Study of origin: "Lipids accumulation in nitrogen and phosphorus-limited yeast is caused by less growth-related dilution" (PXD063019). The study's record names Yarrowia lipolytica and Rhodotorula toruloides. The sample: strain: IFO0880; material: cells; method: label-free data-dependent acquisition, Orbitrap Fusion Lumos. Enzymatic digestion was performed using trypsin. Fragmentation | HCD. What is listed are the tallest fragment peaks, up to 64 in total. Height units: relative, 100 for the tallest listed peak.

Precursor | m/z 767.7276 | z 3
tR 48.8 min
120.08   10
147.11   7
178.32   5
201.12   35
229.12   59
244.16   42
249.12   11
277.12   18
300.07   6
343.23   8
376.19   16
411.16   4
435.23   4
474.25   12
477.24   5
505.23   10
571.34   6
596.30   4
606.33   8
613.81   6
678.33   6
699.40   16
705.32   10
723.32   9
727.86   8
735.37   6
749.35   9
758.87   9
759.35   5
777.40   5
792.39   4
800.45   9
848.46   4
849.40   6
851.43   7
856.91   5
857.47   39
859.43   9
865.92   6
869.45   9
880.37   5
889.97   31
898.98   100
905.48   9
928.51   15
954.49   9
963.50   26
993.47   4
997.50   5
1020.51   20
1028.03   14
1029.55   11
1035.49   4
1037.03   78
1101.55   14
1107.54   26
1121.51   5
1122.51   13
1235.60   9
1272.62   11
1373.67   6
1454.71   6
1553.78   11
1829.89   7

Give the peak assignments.
y1 +K at 147.11, y2 +P at 244.16, y3 +V at 343.23, y5 +VE at 571.34, y7 +GA at 699.40, y8 +T at 800.45, y9 +G at 857.47, y10 +A at 928.51, y11 +T at 1029.55, y19++ at 898.98, y20++ +E at 963.50, y21++ +F at 1037.03, y22++ +E at 1101.55, b2 +VE at 229.12, b3 +F at 376.19, b4 +E at 505.23, b7 +PTR at 859.43, b12 at 1272.62, b13 +T at 1373.67, b18++ at 865.92, b19 +V at 1829.89, y19-H2O++ at 889.97, y20-H2O++ at 954.49, y21-H2O++ at 1028.03, b13-H2O++ at 678.33, b18-H2O++ at 856.91, b21-H2O++ at 1020.51, a2 at 201.12, a4 at 477.24, int. EF-CO at 249.12, int. EF at 277.12, immonium F at 120.08

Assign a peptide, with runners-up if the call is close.
VEFEPTRPSTGATAGTGAVEVPK, very high